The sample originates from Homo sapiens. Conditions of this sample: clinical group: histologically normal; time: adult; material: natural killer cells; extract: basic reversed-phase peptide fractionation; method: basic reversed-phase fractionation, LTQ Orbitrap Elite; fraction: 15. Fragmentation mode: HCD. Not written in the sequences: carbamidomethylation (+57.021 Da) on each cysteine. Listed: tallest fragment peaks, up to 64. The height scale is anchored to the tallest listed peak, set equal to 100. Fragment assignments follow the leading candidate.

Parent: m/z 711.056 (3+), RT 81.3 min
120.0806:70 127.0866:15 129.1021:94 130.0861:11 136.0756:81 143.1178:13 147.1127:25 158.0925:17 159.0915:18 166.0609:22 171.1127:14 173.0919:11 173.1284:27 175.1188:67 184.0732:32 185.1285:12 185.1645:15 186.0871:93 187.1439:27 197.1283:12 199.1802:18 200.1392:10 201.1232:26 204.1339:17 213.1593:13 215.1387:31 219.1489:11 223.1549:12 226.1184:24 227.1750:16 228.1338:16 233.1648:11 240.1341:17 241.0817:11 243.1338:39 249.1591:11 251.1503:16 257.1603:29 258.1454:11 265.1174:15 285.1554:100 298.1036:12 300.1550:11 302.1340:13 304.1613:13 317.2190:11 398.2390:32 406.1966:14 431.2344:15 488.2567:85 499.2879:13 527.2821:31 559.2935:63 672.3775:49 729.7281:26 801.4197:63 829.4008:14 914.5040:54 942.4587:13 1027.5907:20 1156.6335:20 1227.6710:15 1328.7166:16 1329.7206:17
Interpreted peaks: [(285.1554, "b3"), (186.0871, "b2"), (488.2567, "y5"), (136.0756, "imm. Y"), (175.1188, "y1"), (801.4197, "y8"), (559.2935, "y6"), (914.5040, "y9"), (672.3775, "y7"), (243.1338, "LE internal"), (398.2390, "b4"), (215.1387, "LT internal"), (527.2821, "b5"), (257.1603, "a3"), (187.1439, "LT-CO internal"), (1027.5907, "y10"), (1156.6335, "y11"), (199.1802, "IL-CO internal"), (158.0925, "a2"), (1329.7206, "y13 13C"), (227.1750, "IL internal"), (1328.7166, "y13"), (431.2344, "y4"), (185.1645, "VL-CO internal"), (1227.6710, "y12"), (406.1966, "LEY internal"), (171.1127, "AV internal"), (143.1178, "AV-CO internal"), (499.2879, "a5"), (213.1593, "VL internal"), (302.1340, "TAE internal"), (197.1283, "LT-H2O internal"), (185.1285, "LA internal"), (173.0919, "TA internal")]
Best match: [Carbamyl]-AAVLEYLTAEILELAGNAAR
Estimated confidence: 0.99
Elemental formula: C94H155N25O31; Theoretical neutral mass: 2130.1321 Da; Explained intensity: 65%; Bond coverage: 15 of 19; Neutral mass: 2130.146 Da; Residues the ladder does not order: A1-A2, Y6-L7, N17-A19